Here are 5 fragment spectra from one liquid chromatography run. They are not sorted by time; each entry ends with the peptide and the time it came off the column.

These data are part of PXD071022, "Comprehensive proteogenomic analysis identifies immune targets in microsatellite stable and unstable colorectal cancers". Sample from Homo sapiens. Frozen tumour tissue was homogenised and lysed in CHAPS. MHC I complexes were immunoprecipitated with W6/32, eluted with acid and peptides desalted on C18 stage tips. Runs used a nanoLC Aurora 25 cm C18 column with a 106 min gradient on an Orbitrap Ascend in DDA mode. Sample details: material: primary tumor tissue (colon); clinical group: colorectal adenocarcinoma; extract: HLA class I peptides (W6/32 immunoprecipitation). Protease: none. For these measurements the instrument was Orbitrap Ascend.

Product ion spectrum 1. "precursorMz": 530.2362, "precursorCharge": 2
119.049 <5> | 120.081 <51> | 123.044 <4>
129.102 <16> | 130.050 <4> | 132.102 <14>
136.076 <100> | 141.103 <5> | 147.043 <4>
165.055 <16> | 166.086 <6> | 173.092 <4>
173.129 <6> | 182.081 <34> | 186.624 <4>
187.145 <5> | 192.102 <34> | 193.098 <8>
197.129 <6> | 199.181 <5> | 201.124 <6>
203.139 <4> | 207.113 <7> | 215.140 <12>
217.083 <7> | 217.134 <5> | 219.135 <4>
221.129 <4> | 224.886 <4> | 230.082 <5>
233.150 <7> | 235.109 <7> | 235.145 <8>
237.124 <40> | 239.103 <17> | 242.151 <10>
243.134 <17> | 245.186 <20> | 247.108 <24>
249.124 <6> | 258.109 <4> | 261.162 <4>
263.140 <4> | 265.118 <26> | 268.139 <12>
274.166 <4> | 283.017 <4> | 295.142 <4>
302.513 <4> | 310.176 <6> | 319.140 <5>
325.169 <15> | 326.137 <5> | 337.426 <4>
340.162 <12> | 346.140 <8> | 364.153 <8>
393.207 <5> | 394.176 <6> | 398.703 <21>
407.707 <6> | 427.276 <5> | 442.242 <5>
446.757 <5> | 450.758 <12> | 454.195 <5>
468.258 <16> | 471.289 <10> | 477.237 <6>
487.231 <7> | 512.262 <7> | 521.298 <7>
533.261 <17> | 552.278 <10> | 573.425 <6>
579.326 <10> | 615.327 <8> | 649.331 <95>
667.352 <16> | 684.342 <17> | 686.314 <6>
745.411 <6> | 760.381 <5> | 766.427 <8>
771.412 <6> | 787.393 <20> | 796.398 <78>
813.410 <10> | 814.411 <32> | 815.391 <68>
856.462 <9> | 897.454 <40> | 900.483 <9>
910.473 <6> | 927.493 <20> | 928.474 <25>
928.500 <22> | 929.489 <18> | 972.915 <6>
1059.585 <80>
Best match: FSELEQSGY (prob. 0.99)
Assigned peaks: 182.08 (y1+), 239.10 (y2+), 326.14 (y3+), 454.20 (y4+), 235.11 (b2+), 364.15 (b3+), 477.24 (b4+), 346.14 (b3-H2O+), 207.11 (a2+), 120.08 (F immonium), 136.08 (Y immonium)
Probably mixed in: YTFPNGAKY (2+), giving 265.12 (b2+), 310.18 (y2+), 552.28 (y5+), 649.33 (y6+), 796.40 (y7+), 897.45 (y8+)
Eluted at 62.6 min

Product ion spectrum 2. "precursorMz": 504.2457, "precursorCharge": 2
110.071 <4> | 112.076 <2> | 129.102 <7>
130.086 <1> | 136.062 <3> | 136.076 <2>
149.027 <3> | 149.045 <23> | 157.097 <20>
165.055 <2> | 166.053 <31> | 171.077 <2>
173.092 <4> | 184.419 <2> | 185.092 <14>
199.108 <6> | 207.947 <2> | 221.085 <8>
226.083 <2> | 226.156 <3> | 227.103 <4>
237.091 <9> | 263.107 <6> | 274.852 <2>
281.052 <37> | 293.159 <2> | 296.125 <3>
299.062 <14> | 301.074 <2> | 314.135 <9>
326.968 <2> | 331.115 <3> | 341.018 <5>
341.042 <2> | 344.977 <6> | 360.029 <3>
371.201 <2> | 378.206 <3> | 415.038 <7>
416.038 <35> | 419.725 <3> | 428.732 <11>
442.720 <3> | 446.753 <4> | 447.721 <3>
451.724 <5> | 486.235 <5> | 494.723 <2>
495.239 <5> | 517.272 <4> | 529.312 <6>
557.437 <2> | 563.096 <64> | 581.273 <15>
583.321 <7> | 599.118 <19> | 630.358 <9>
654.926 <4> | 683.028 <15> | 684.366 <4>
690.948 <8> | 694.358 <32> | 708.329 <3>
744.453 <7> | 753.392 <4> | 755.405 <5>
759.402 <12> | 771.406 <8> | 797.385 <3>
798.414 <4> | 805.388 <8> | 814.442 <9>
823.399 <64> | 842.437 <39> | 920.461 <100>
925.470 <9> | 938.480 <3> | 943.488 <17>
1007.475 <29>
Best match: SPELRSTAM(ox) (prob. 0.99)
Assigned peaks: 166.05 (y1+), 237.09 (y2+), 581.27 (y5+), 694.36 (y6+), 823.40 (y7+), 920.46 (y8+), 185.09 (b2+), 314.14 (b3+), 583.32 (b5+), 771.41 (b7+), 842.44 (b8+), 173.09 (y2-CH4SO+), 517.27 (y5-CH4SO+), 630.36 (y6-CH4SO+), 759.40 (y7-CH4SO+), 805.39 (y7-H2O+), 451.72 (y8-H2O++), 296.13 (b3-H2O+), 753.39 (b7-H2O+), 157.10 (a2+), 814.44 (a8+), 495.24 (p-H2O++), 199.11 (PE-CO internal), 227.10 (PE internal), 684.37 (PELRST internal)
Eluted at 21.6 min

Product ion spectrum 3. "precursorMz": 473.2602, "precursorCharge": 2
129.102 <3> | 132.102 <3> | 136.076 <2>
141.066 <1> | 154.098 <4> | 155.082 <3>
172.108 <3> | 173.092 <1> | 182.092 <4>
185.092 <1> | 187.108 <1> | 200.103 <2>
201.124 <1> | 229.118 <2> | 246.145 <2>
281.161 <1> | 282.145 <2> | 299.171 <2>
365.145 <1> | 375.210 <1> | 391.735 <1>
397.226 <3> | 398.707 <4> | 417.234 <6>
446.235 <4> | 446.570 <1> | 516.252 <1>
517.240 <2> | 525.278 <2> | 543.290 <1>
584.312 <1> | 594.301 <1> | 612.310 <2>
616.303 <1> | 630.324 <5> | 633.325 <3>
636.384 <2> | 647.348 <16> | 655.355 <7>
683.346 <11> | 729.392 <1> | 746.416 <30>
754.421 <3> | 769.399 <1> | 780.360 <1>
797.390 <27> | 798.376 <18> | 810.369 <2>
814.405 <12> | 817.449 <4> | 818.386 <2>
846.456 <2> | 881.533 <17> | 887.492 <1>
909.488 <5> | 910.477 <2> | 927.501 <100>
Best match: QAVSRSANL (prob. 0.99)
Assigned peaks: 132.10 (y1+), 246.15 (y2+), 647.35 (y6+), 746.42 (y7+), 817.45 (y8+), 200.10 (b2+), 299.17 (b3+), 229.12 (y2-NH3+), 543.29 (y5-NH3+), 630.32 (y6-NH3+), 729.39 (y7-NH3+), 182.09 (b2-H2O+), 281.16 (b3-H2O+), 282.15 (b3-NH3+), 525.28 (b5-NH3+), 612.31 (b6-NH3+), 683.35 (b7-NH3+), 797.39 (b8-NH3+), 398.71 (b8-H2O++), 172.11 (a2+)
Eluted at 26.7 min

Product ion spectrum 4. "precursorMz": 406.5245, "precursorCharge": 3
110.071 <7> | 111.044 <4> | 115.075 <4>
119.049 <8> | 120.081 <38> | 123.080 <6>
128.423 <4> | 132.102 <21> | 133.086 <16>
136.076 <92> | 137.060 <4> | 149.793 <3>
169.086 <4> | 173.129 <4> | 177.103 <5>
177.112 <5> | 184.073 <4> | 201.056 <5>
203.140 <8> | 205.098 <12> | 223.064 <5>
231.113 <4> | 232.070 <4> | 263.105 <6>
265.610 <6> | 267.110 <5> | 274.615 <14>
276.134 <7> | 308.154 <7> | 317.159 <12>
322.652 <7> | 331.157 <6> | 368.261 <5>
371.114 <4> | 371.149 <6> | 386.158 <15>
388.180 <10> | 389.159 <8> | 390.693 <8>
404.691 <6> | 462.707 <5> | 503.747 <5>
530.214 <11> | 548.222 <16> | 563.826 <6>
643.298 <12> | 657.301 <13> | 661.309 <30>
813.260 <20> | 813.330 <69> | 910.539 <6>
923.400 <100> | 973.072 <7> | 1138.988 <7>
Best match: HEHGSLFDYL (prob. 0.99)
Assigned peaks: 132.10 (y1+), 267.11 (b2+), 548.22 (b5+), 274.62 (b5++), 661.31 (b6+), 331.16 (b6++), 404.69 (b7++), 923.40 (b8+), 386.16 (b3-H2O+), 530.21 (b5-H2O+), 265.61 (b5-H2O++), 643.30 (b6-H2O+), 263.11 (FD internal), 110.07 (H immonium), 120.08 (F immonium), 136.08 (Y immonium)
Eluted at 97.7 min

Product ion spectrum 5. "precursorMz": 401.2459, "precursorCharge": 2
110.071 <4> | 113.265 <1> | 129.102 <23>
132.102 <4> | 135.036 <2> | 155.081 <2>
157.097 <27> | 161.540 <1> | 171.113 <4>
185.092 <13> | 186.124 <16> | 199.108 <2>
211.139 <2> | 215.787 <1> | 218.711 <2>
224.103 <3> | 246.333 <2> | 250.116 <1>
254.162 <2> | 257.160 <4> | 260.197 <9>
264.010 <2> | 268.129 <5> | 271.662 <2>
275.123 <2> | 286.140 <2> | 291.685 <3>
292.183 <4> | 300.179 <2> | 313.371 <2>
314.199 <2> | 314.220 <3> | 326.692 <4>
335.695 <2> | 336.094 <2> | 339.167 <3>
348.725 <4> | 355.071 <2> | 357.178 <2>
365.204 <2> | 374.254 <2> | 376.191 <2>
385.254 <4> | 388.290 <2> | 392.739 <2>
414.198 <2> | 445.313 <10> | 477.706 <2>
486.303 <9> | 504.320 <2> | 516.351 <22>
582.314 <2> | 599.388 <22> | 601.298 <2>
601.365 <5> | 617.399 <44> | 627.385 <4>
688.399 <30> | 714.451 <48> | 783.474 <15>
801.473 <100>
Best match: SPTAGKKL (prob. 0.99)
Assigned peaks: 132.10 (y1+), 260.20 (y2+), 388.29 (y3+), 445.31 (y4+), 516.35 (y5+), 617.40 (y6+), 714.45 (y7+), 185.09 (b2+), 286.14 (b3+), 357.18 (b4+), 414.20 (b5+), 335.70 (b7++), 599.39 (y6-H2O+), 348.73 (y7-H2O++), 268.13 (b3-H2O+), 339.17 (b4-H2O+), 326.69 (b7-H2O++), 157.10 (a2+), 171.11 (PT-CO internal), 186.12 (GK internal), 199.11 (PT internal), 257.16 (AGK internal), 314.22 (GKK internal), 385.25 (AGKK internal)
Eluted at 12.7 min